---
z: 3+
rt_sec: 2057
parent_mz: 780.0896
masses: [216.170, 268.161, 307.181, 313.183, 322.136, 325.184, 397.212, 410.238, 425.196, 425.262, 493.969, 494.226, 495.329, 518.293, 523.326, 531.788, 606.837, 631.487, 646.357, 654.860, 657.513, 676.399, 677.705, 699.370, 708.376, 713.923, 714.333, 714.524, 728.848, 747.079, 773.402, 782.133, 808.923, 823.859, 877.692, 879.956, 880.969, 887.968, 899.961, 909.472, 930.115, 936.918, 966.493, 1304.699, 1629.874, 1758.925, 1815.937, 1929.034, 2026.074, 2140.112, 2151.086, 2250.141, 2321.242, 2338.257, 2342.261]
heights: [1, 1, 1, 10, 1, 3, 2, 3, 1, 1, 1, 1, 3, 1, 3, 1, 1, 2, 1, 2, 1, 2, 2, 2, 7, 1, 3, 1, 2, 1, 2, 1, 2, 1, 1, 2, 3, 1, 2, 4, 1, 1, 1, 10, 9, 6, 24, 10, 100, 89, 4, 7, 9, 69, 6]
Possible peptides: {"VVNPLGEPIDGKGPIQYTERR": 0.90}
PTMs: none
Elemental formula: C103H168N30O32
Mass error: +1.2 ppm
Intensity explained: 80%
Backbone bonds with an ion: 8 of 20
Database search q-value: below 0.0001
Protein match: ATP synthase subunit alpha (atpA, B8H5I2)
Precursor neutral mass: 2337.247 Da
Order not shown by the fragments: P8-D10, G11-G13, P14-R21
Labelled peaks:
- y18+, 2026.074
- y19+, 2140.112
- p+, 2338.257
- y16+, 1815.937
- y17+, 1929.034
- y11+, 1304.699
- b3+, 313.183
- y14+, 1629.874
- y15+, 1758.925
- b4+, 410.238
- a5+, 495.329
- b17-NH3++, 880.969
- b5+, 523.326
- y16-NH3++, 899.961
- y15++, 879.956
- y8++, 531.788

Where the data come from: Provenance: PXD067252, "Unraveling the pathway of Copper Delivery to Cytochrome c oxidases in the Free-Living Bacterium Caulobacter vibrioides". The sample was taken from Caulobacter vibrioides NA1000. The sample was digested using trypsin. Data were collected on timsTOF Pro.